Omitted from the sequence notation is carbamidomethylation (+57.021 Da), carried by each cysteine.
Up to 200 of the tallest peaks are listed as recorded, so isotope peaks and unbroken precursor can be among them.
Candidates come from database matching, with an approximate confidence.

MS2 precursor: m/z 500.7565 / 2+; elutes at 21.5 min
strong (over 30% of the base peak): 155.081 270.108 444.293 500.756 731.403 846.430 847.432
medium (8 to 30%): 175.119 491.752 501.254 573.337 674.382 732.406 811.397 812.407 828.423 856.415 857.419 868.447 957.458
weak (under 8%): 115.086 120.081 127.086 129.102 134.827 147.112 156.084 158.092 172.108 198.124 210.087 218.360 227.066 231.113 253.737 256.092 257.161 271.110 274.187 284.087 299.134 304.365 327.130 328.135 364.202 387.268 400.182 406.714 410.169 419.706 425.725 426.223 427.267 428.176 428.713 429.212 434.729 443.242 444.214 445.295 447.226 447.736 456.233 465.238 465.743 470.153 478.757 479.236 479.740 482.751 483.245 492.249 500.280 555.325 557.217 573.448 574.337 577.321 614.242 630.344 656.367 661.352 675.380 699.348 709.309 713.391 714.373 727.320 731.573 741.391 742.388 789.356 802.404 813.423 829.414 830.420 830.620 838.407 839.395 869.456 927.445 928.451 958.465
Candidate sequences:
#1 GPDSEQLVR (65%)
#2 GDPSEQLVR (10%)
The peaks leave doubt about the order of one residue pair.
Measured neutral mass: 999.498 Da
Interpreted peaks, assuming the first:
* 127.09 = a2
* 155.08 = b2
* 156.08 = b2 isotope
* 158.09 = y1-17
* 175.12 = y1
* 257.16 = y2-17
* 270.11 = b3
* 271.11 = b3 isotope
* 274.19 = y2
* 387.27 = y3
* 491.75 = prec-18^2
* 492.25 = prec-18^2 isotope
* 500.76 = prec^2
* 501.25 = prec^2 isotope
* 557.22 = int(PDSEQ)
* 614.24 = b6
* 709.31 = b7-18
* 713.39 = y6-18
* 714.37 = y6-17
* 727.32 = b7
* 731.40 = y6
* 732.41 = y6 isotope
* 828.42 = y7-18
* 846.43 = y7
* 847.43 = y7 isotope

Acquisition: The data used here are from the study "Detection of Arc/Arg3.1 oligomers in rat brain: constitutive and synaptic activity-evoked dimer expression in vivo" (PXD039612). The sample analysed here came from Rattus norvegicus. The protease here was trypsin. Setup: Orbitrap Exploris 480, HCD.